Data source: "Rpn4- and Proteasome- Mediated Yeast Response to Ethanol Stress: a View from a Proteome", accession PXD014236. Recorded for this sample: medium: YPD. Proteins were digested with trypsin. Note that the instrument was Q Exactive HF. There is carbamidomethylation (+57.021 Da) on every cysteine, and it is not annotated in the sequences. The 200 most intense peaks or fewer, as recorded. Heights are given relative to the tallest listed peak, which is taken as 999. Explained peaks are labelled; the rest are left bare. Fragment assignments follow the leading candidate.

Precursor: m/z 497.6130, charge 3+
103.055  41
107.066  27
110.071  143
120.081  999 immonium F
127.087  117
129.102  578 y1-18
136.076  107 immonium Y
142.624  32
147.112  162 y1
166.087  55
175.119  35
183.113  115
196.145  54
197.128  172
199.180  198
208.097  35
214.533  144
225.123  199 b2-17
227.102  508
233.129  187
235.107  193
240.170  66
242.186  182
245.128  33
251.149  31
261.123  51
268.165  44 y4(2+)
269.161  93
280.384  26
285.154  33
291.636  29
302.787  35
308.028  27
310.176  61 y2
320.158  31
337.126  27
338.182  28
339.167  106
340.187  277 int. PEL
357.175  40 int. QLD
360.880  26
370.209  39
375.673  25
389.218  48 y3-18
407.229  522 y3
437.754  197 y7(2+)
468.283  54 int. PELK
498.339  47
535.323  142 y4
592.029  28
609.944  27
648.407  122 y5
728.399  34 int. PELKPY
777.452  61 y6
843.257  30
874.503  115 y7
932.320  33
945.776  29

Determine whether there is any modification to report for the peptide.
No modifications to list.

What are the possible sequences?
IQLDFPELKPYK [almost certain]

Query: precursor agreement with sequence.
By calculation the m/z is 497.6133, which means an error of -0.6 ppm.

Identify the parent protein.
Fatty acid synthase subunit alpha (FAS2, P19097), residues 988 to 999.